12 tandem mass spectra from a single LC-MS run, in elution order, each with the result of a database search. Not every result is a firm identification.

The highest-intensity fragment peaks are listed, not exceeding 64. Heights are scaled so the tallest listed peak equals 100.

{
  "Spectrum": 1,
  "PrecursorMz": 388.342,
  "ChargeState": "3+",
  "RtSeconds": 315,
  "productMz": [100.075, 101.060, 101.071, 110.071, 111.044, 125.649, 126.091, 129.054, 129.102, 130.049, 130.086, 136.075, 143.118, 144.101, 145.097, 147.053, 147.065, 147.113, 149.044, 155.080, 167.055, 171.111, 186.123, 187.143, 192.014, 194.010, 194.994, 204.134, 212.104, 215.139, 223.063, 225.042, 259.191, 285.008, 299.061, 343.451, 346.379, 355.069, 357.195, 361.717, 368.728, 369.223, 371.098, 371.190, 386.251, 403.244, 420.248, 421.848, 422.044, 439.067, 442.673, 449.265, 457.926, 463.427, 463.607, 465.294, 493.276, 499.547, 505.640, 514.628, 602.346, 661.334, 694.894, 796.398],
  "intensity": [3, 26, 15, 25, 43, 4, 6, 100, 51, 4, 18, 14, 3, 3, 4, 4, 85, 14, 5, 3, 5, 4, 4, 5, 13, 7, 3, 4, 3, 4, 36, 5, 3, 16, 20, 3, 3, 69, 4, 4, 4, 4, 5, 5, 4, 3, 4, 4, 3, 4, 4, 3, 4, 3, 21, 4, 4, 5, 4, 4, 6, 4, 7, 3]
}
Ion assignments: -
Rank 1: unassigned

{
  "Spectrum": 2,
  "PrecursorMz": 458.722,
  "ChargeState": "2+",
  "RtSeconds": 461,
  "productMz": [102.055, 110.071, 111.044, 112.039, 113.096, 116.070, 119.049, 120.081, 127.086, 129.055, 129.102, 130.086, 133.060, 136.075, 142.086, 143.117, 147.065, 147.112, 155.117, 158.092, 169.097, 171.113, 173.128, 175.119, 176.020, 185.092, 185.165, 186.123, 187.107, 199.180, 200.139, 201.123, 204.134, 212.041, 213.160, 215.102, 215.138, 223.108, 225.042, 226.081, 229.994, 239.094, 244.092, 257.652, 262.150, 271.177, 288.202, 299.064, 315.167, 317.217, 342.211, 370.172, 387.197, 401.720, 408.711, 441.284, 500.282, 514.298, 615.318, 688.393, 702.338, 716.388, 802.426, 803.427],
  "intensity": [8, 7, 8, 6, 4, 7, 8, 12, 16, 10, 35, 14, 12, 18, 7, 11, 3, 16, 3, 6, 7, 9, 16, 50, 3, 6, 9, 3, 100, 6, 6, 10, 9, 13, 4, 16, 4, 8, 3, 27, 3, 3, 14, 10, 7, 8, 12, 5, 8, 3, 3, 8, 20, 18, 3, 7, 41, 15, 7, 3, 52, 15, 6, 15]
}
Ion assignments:
- 158.092: y1-NH3
- 175.119: y1
- 187.107: a2
- 215.102: b2
- 370.172: y3-NH3
- 387.197: y3
- 500.282: y4
- 702.338: y6
Rank 1: DVSDLPDR
Confidence: fairly confident
PTMs: none
Share of listed intensity explained: 36%
Cleavages seen: 4 of 7
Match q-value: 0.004
Order not fixed by the main ion series: D1-V2, S3-D4, P6-D7

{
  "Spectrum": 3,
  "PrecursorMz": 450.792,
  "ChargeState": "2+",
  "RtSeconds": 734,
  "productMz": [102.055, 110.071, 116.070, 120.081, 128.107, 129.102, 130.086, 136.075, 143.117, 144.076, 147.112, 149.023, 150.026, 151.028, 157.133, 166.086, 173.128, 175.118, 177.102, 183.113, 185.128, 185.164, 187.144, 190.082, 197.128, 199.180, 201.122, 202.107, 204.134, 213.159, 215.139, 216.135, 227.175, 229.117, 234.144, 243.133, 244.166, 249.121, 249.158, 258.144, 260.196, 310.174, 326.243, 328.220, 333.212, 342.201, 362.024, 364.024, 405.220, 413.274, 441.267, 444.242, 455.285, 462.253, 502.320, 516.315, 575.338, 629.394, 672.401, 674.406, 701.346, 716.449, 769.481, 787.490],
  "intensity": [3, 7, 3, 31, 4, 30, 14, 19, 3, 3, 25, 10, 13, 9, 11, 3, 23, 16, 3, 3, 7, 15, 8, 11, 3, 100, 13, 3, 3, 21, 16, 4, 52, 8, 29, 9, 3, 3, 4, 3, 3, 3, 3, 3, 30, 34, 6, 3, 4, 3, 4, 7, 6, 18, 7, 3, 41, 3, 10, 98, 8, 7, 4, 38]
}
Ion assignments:
- 102.055: imm E
- 129.102: y1-H2O
- 130.086: y1-NH3
- 147.112: y1
- 185.164: internal LV-CO
- 199.180: a2
- 201.122: internal EV-CO
- 213.159: internal LV
- 215.139: internal LE-CO
- 216.135: y2-H2O
- 227.175: b2
- 229.117: internal EV
- 234.144: y2
- 243.133: internal LE
- 326.243: b3
- 333.212: y3
- 342.201: internal VLE
- 441.267: internal VLEV
- 444.242: y4-H2O
- 455.285: internal LVLE
- 462.253: y4
- 575.338: y5
- 674.406: y6
- 769.481: y7-H2O
- 787.490: y7
Rank 1: ILVLEVSK
Confidence: confident
PTMs: none
Share of listed intensity explained: 70%
Cleavages seen: 7 of 7
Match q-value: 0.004
Order not fixed by the main ion series: none

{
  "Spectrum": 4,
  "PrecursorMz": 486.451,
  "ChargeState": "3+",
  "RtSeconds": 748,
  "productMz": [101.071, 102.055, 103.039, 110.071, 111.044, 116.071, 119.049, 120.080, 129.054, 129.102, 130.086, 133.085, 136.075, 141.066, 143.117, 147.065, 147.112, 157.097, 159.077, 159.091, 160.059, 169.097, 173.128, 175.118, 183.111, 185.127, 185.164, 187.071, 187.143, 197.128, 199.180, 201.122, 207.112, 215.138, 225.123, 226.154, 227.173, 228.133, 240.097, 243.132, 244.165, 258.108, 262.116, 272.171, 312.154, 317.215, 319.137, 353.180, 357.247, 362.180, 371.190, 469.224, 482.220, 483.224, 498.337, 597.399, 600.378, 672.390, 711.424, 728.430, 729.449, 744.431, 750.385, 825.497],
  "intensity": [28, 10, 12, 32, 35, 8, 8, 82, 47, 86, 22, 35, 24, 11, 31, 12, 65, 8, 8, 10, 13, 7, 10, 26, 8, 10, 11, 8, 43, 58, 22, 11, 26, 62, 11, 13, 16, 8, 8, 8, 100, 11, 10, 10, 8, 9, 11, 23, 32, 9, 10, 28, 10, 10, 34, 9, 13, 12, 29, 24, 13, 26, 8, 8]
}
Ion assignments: -
Rank 1: unidentified

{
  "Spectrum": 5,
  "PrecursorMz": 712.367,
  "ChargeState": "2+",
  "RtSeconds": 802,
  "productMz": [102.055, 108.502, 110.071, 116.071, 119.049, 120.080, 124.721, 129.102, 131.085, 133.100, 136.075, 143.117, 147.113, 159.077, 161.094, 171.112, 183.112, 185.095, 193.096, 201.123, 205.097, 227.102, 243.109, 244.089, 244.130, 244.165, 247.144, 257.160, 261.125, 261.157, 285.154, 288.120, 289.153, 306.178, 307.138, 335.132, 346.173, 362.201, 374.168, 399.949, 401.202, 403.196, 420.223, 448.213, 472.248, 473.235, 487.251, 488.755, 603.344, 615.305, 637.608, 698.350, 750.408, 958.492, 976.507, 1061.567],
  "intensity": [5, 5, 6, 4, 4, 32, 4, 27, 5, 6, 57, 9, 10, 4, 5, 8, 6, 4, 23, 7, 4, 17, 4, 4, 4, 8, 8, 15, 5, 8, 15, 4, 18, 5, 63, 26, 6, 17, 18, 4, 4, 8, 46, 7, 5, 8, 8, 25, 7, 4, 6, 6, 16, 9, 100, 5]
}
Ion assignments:
- 102.055: imm E
- 120.080: imm F
- 129.102: y1-H2O
- 136.075: imm Y
- 143.117: a2
- 147.113: y1
- 171.112: b2
- 227.102: internal PE
- 244.130: y2-NH3
- 257.160: a4
- 261.157: y2
- 285.154: b4
- 335.132: internal GGGY
- 362.201: y3
- 374.168: internal PEF
- 420.223: a5
- 448.213: b5
- 472.248: y4-H2O
- 473.235: y4-NH3
- 487.251: internal PEFI
- 488.755: y8^2+
- 603.344: y5
- 750.408: y6
- 958.492: y8-H2O
- 976.507: y8
Rank 1: LGGGYPEFIQTNK
Confidence: fairly confident
PTMs: none
Share of listed intensity explained: 67%
Cleavages seen: 8 of 12
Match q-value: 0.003
Order not fixed by the main ion series: L1-G2, P6-E7, I9-Q10

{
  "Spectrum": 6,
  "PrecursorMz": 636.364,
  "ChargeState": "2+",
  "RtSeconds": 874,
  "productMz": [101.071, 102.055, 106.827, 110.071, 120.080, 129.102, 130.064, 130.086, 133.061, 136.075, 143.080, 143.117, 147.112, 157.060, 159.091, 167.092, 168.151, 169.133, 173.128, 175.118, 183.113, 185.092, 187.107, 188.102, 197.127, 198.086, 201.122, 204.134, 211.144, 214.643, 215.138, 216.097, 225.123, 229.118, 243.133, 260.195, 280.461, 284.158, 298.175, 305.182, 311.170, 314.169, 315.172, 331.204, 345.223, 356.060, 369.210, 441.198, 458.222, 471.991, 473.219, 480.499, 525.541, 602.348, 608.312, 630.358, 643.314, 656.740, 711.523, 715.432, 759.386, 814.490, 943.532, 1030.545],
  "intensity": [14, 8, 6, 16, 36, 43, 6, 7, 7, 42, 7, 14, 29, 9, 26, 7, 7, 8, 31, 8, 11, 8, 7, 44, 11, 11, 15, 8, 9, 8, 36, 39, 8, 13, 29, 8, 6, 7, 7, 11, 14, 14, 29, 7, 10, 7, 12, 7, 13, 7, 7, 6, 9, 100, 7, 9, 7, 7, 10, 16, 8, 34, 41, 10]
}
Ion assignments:
- 102.055: imm E
- 129.102: y1-H2O
- 130.086: y1-NH3
- 147.112: y1
- 188.102: a2
- 198.086: b2-H2O
- 216.097: b2
- 298.175: internal LPS
- 305.182: y3
- 311.170: b3-H2O
- 369.210: internal PSIA
- 441.198: b4-NH3
- 458.222: b4
- 602.348: y6
- 715.432: y7
Rank 1: NTLEVLPSIASK
Confidence: confident
PTMs: none
Share of listed intensity explained: 36%
Cleavages seen: 6 of 11
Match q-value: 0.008
Order not fixed by the main ion series: N1-T2, L3-E4, P7-I9, A10-S11

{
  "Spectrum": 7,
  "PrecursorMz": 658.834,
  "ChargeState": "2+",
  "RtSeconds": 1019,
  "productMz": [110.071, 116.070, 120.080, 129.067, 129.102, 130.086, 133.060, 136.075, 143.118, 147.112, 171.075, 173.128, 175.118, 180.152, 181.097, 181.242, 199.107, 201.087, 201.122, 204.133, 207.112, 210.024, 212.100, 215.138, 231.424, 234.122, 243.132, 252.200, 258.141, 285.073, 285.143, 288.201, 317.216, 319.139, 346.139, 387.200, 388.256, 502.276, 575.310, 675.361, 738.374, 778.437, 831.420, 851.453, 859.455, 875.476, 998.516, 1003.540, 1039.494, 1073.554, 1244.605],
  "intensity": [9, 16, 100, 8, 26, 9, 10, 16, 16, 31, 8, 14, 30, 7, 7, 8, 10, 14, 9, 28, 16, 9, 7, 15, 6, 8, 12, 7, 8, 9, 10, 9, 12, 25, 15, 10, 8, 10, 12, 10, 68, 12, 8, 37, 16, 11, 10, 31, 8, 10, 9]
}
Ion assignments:
- 120.080: imm F
- 136.075: imm Y
- 175.118: y1
- 288.201: y2
- 319.139: b3
- 575.310: y5
- 738.374: y6
- 851.453: y7
- 998.516: y8
Rank 1: FGNFLYSEALR
Confidence: fairly confident
PTMs: none
Share of listed intensity explained: 38%
Cleavages seen: 6 of 10
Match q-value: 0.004
Order not fixed by the main ion series: F1-N3, S7-A9

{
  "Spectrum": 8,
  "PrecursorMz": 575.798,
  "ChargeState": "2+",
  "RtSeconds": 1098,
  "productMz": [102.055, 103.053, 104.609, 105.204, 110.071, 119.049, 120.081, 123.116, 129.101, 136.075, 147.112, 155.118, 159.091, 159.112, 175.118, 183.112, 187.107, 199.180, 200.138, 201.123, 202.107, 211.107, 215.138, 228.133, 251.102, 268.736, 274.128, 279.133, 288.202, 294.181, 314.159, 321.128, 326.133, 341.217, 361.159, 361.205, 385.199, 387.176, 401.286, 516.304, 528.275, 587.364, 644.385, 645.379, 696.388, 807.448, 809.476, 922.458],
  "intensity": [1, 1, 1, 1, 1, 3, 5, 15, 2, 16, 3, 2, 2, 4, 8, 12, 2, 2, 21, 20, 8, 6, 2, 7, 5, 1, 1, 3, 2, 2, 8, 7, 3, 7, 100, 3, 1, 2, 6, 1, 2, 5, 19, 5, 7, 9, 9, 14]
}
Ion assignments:
- 102.055: a1
- 136.075: imm Y
- 159.091: imm W
- 175.118: y1
- 201.123: a2
- 211.107: b2-H2O
- 288.202: y2
- 326.133: b3-H2O
- 401.286: y3
- 587.364: y4
- 644.385: y5
- 807.448: y6
Rank 1: EVDYGWLLR
Confidence: fairly confident
PTMs: none
Share of listed intensity explained: 26%
Cleavages seen: 6 of 8
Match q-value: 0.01
Order not fixed by the main ion series: E1-D3

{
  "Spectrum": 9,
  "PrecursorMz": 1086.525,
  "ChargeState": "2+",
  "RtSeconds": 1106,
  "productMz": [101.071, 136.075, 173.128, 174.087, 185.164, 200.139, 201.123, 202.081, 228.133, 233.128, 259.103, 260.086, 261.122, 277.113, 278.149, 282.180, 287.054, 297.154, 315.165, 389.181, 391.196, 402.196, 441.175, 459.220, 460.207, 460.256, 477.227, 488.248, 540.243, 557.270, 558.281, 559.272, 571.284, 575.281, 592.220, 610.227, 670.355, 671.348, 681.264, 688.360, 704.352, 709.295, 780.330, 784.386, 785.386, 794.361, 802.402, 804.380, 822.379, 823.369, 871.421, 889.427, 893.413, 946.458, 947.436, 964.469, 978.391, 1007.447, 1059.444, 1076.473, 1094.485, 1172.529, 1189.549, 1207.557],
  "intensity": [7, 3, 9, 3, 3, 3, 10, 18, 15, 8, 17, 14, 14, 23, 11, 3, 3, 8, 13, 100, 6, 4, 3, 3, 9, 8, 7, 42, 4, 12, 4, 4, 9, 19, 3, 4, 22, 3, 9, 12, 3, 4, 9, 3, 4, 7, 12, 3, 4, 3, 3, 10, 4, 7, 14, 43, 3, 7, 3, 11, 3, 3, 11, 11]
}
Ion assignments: -
Rank 1: none found

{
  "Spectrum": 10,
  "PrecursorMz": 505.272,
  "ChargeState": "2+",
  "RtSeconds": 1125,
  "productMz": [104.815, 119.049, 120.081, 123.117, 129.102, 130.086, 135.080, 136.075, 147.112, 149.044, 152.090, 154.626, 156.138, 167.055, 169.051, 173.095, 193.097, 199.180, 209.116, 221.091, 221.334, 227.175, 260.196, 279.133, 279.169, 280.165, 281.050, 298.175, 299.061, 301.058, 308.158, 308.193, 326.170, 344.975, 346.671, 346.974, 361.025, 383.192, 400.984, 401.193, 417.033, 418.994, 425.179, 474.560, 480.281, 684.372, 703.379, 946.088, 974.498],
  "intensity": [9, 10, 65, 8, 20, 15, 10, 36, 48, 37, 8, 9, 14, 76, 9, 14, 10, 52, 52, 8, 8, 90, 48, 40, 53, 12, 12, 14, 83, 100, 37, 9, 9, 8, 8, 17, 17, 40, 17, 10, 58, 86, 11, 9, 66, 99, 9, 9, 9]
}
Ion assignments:
- 120.081: imm F
- 129.102: y1-H2O
- 130.086: y1-NH3
- 136.075: imm Y
- 147.112: y1
- 260.196: y2
- 298.175: a3
- 308.158: b3-H2O
- 326.170: b3
- 383.192: b4
- 425.179: internal GFGY
- 480.281: y4
- 684.372: y6
Rank 1: [Gln->pyro-Glu]-QTIGFGYLK
Confidence: leaning

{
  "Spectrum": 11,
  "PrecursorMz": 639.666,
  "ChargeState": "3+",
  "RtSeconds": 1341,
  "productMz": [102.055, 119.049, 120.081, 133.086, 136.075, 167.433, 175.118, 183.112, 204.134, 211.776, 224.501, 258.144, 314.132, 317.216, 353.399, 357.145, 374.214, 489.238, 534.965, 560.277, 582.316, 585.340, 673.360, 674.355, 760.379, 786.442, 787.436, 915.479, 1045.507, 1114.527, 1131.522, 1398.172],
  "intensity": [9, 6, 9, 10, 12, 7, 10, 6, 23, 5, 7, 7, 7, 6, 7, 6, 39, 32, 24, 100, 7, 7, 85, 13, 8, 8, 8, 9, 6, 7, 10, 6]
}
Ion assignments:
- 102.055: imm E
- 136.075: imm Y
- 204.134: y2
- 314.132: b3
- 317.216: y3
- 673.360: y6
- 760.379: b7
- 786.442: y7
- 915.479: y8
Rank 1: SPELIGYLEELNQNIGK
Confidence: fairly confident
PTMs: none
Share of listed intensity explained: 33%
Cleavages seen: 7 of 16
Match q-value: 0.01
Order not fixed by the main ion series: S1-E3, L4-Y7, L8-E9, N12-N14, G16-K17

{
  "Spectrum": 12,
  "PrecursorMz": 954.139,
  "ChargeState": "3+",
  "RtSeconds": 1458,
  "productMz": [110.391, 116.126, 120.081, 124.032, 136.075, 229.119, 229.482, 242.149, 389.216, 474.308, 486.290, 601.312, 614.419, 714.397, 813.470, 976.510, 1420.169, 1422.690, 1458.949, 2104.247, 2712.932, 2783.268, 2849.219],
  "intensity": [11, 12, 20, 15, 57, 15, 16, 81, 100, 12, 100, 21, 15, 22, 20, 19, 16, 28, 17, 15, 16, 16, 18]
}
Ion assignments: -
Rank 1: no reliable match

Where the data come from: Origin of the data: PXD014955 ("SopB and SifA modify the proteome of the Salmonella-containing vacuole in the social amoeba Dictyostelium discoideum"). Organisms in this study: Dictyostelium discoideum and Salmonella enterica subsp. enterica serovar Typhimurium str. 14028S. Conditions of this sample: fraction: gel slice 2. Proteins were subjected to digestion with trypsin. Spectra were recorded on Q Exactive using HCD fragmentation.